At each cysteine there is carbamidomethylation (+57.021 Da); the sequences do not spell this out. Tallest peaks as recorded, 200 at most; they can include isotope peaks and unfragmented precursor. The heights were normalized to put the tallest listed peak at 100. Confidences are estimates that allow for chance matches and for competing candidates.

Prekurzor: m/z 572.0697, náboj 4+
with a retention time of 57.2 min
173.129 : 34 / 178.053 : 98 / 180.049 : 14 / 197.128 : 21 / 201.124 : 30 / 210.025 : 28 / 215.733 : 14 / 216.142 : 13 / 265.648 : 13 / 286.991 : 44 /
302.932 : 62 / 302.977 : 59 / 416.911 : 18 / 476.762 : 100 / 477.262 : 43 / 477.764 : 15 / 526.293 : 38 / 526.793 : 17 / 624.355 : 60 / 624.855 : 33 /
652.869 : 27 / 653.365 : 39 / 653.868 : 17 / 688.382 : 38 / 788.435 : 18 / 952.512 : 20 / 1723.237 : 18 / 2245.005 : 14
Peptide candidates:
1. TVVQPSVGAAAGPVVPPCPGRIR: 90%
Mods: only the fixed ones
Theoretical neutral mass: 2284.2474 Da
Intensity explained: 56%
Backbone bonds with an ion: 6 of 22
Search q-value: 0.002
Protein match: Alpha-2-HS-glycoprotein (AHSG, P02765)
Neutral mass: 2284.250 Da
Stretches of unproven order: T1-V2, V3-A10, P13-V14, P16-R23
Fragment ions: 173.13 = a2, 197.13 = internal-PV, 201.12 = b2, 476.76 = y8++, 477.26 = y8++ M+1, 477.76 = y8++ M+2, 526.29 = y9++, 526.79 = y9++ M+1, 624.36 = y11++, 624.86 = y11++ M+1, 652.87 = y12++, 653.37 = y12++ M+1, 653.87 = y12++ M+2, 688.38 = y13++, 952.51 = y8

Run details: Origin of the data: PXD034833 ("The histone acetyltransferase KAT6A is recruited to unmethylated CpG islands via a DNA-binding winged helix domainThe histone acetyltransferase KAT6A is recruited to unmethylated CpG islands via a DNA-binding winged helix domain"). The sample originates from Homo sapiens. Sample conditions: strain: HEK293; material: cells; extract: FLAG immunoprecipitation. The proteins had been digested by trypsin. Instrument: Q Exactive HF, HCD.